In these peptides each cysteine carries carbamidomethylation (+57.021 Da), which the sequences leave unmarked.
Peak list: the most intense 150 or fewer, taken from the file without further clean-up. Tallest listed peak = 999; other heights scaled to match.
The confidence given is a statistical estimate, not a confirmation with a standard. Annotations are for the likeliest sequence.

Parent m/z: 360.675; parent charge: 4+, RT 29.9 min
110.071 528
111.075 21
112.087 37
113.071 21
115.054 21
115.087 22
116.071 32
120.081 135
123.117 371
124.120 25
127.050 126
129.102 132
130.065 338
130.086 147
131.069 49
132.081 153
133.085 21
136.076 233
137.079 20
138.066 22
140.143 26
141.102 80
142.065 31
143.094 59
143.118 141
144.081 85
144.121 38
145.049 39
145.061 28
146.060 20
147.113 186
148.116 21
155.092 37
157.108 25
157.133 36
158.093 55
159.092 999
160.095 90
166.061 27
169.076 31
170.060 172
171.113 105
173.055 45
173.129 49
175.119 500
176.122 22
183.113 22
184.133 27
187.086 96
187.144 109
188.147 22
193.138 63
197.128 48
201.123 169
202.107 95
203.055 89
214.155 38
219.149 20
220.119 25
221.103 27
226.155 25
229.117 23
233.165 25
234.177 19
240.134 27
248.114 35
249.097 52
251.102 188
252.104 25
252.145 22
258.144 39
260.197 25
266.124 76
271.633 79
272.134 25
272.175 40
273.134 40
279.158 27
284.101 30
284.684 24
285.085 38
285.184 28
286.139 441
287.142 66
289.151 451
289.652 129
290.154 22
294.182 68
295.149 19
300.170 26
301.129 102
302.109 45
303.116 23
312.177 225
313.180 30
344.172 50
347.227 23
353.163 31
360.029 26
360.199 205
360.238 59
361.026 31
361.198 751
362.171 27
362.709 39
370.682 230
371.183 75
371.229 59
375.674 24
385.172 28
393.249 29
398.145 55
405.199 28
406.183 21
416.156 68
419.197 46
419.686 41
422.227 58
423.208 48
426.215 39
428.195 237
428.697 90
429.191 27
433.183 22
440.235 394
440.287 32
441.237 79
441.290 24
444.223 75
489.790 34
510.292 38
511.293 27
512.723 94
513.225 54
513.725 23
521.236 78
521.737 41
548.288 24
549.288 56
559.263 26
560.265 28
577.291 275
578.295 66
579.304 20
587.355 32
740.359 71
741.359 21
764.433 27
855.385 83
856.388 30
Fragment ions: 175.119 is y1 +R, 312.177 is y2 +H, 440.235 is y3 +Q, 577.291 is y4 +H, 289.151 is y4^2, 740.359 is y5 +Y, 370.682 is y5^2, 855.385 is y6 +D, 428.195 is y6^2, 521.236 is y7^2 +W, 171.113 is b2 +LG, 286.139 is b3 +D, 157.108 is y1-18, 158.093 is y1-17, 295.149 is y2-17, 422.227 is y3-18, 423.208 is y3-17, 560.265 is y4-17, 419.686 is y6-17^2, 512.723 is y7-17^2, 143.118 is a2, 258.144 is a3, 145.061 is GD-28 internal, 173.055 is GD internal, 201.123 is DL-28 internal, 229.117 is DL internal, 266.124 is HQ internal, 272.175 is LW-28 internal, 273.134 is YH-28 internal, 300.170 is LW internal, 301.129 is YH internal, 416.156 is DYH internal, 429.191 is YHQ internal, 110.071 is imm(H), 112.087 is imm(R-17), 136.076 is imm(Y), 159.092 is imm(W), 111.075 is imm(H) 13C, 137.079 is imm(Y) 13C, 144.121 is a2 13C, 160.095 is imm(W) 13C, 176.122 is y1 13C, 287.142 is b3 13C, 289.652 is y4^2 13C, 290.154 is y4^2 13C2, 313.180 is y2 13C, 371.183 is y5^2 13C, 428.697 is y6^2 13C, 441.237 is y3 13C, 513.225 is y7-17^2 13C, 513.725 is y7-17^2 13C2, 521.737 is y7^2 13C, 578.295 is y4 13C, 741.359 is y5 13C, 856.388 is y6 13C
Peptide call: LGDLWDYHQHR
Confidence in the match: very strong
Mods: none
Molecular formula: C65H90N20O18
Matched intensity: 54%
Backbone bonds with an ion: 9 of 10
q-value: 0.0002

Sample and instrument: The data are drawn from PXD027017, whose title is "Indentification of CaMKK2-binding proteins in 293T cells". The sample is from Homo sapiens. The proteins had been digested by trypsin. Instrument: Q Exactive, HCD.